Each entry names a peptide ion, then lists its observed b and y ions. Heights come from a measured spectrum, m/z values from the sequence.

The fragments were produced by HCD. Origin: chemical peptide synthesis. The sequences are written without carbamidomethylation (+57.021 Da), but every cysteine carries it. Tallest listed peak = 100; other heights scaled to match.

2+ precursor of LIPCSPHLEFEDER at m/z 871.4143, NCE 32
175.12 12 y1
227.18 4 b2
304.16 50 y2
419.19 4 y3
537.75 18 y8++
586.27 15 y9++
629.79 6 y10++
695.30 12 y5
709.80 14 y11++
758.33 100 y12++
824.34 19 y6
937.43 17 y7
1074.49 12 y8
1171.54 40 y9
1258.57 24 y10
1418.60 5 y11
1515.65 29 y12

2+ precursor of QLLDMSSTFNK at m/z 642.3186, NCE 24
147.11 25 y1
242.15 37 b2
261.16 14 y2
355.23 15 b3
408.22 7 y3
470.26 7 b4
509.27 8 y4
578.29 6 y10++
596.30 27 y5
683.34 75 y6
814.38 45 y7
929.40 96 y8
1042.49 100 y9
1155.57 10 y10

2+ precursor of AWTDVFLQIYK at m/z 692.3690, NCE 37
147.11 26 y1
258.12 100 b2
310.18 60 y2
359.17 7 b3
423.26 36 y3
474.20 5 b4
551.32 32 y4
573.27 6 b5
664.40 34 y5
811.47 51 y6
910.54 17 y7
1025.57 19 y8
1126.61 34 y9

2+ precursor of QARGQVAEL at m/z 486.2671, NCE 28
132.10 34 y1
200.10 2 b2
261.14 13 y2
271.15 8 b5++
320.68 35 b6++
332.18 6 y3
356.20 29 b7++
356.20 29 b3
413.23 2 b4
420.72 17 b8++
422.24 1 y8++
431.25 1 y4
541.28 29 b5
640.35 57 b6
711.39 100 b7
772.43 2 y7
840.43 52 b8
843.47 1 y8

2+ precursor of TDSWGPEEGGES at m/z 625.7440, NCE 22
106.05 44 y1
217.08 48 b2
304.11 24 b3
349.14 46 y4
490.19 12 b4
547.21 18 b5
704.27 96 y7
761.29 100 y8
947.37 12 y9
1016.40 17 b10
1145.44 49 b11

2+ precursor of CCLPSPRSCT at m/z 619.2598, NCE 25
321.07 37 b2
402.69 4 y7++
434.15 39 b3
459.23 5 y8++
559.73 4 b9++
618.24 3 b5
620.28 6 y5
707.31 6 y6
804.37 100 y7
917.45 17 y8

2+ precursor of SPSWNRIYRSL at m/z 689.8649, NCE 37
132.10 31 y1
185.09 100 b2
219.13 37 y2
272.12 43 b3
375.24 13 y3
538.30 66 y4
554.31 17 y8++
580.80 57 b9++
624.32 41 b10++
646.35 23 y10++
651.38 44 y5
728.35 31 b6
841.43 17 b7
1004.49 24 b8